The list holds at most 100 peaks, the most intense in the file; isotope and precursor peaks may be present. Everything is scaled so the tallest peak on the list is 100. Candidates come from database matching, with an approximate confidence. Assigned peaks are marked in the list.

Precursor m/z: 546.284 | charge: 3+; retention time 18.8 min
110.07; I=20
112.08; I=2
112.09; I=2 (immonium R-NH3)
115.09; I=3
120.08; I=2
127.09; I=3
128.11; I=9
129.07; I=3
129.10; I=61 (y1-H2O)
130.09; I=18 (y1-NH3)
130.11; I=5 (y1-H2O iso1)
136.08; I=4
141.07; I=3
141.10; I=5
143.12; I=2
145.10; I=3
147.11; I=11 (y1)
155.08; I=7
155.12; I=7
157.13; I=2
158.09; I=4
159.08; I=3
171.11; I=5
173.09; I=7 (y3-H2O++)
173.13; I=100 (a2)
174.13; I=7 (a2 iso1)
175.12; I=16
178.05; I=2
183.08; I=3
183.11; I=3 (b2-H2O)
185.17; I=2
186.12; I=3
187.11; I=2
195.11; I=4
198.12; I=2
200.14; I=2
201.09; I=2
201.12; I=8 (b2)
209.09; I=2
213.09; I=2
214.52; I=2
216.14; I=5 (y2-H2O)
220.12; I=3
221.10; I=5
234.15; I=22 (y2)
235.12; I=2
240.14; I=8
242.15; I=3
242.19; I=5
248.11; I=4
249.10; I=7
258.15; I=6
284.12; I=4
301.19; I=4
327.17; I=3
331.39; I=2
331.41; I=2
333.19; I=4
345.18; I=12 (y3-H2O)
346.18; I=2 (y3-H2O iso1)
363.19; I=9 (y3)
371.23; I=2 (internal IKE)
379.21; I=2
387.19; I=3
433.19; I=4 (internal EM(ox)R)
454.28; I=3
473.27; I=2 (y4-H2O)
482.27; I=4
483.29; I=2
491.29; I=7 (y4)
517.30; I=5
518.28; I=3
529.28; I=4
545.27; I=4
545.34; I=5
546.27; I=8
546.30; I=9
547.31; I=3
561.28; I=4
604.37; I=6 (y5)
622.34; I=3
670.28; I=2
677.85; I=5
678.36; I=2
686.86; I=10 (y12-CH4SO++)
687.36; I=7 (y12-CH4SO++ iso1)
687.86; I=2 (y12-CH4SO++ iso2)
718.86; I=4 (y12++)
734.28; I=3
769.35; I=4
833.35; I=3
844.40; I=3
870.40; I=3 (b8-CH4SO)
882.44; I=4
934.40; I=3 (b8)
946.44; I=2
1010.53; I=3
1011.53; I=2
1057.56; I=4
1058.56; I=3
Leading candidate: TVEM(ox)RDGEVIKESK
ID confidence: 99%
Monoisotopic mass: 1635.8138 Da
Matched intensity: 52%
Bonds covered: 7 of 13
Protein: Glial fibrillary acidic protein (GFAP, P14136)
Location: 412-425

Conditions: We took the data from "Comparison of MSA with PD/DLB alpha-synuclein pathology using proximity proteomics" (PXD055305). The sample derives from Homo sapiens. Conditions of this sample: material: post-mortem brain sections (striatum and midbrain, pooled); extract: streptavidin bead capture of BAR-biotinylated proteins. Cleaved with trypsin. Tandem mass spectra were obtained on Orbitrap Fusion by means of HCD fragmentation.